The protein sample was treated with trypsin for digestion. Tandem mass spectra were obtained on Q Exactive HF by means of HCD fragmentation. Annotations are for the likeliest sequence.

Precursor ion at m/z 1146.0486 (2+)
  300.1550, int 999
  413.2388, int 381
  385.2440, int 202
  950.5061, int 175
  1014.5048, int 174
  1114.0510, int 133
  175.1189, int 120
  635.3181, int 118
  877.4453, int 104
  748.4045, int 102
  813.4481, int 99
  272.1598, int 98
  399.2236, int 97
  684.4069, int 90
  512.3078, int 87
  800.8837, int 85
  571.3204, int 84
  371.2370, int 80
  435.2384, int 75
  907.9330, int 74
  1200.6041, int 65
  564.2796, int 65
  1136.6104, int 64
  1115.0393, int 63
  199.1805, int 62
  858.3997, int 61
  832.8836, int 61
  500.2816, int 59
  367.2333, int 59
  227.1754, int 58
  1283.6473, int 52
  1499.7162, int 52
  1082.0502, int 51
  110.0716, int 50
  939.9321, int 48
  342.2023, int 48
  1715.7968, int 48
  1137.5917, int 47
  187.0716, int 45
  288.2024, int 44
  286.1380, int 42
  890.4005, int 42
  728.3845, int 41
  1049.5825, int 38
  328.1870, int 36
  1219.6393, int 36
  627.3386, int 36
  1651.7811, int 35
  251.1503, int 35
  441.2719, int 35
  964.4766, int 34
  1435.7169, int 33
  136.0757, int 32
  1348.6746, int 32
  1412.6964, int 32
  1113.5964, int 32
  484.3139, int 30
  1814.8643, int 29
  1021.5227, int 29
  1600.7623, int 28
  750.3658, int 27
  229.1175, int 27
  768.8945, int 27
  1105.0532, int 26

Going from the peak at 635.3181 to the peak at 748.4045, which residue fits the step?
The gap comes to 113.0864. The residue that fits is leucine or isoleucine (L/I), residue mass 113.0841.

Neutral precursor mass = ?
The calculation (m/z − 1.00728) × 2 returns 2290.083 Da.

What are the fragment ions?
175.1189	y(1) +R
288.2024	y(2) +L
435.2384	y(3) +M[Oxidation]
564.2796	y(4) +E
635.3181	y(5) +A
748.4045	y(6) +L
877.4453	y(7) +E
1014.5048	y(8) +H
1200.6041	y(10) +SV
832.8836	y(14)++
890.4005	y(15)++ +D
939.9321	y(16)++ +V
187.0716	b(2) +AD
300.1550	b(3) +L
413.2388	b(4) +I
512.3078	b(5) +V
627.3386	b(6) +D
728.3845	b(7) +T
371.2370	y(3)-CH4SO
500.2816	y(4)-CH4SO
571.3204	y(5)-CH4SO
684.4069	y(6)-CH4SO
813.4481	y(7)-CH4SO
950.5061	y(8)-CH4SO
1136.6104	y(10)-CH4SO
1283.6473	y(11)-CH4SO
1499.7162	y(13)-CH4SO
1600.7623	y(14)-CH4SO
800.8837	y(14)-CH4SO++
1715.7968	y(15)-CH4SO
858.3997	y(15)-CH4SO++
1814.8643	y(16)-CH4SO
907.9330	y(16)-CH4SO++
272.1598	a(3)
385.2440	a(4)
484.3139	a(5)
1114.0510	parent-CH4SO++
199.1805	LI-CO internal
227.1754	LI internal
229.1175	DL internal
328.1870	IVD internal
342.2023	DLI internal
441.2719	DLIV internal
110.0716	immonium H

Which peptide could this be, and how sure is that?
ADLIVDTSEM[Oxidation]SVHELAEM[Oxidation]LR
ID confidence: very strong, 99%

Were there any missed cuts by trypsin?
Count: 0.

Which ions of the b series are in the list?
b2, b3, b4, b5, b6 and b7.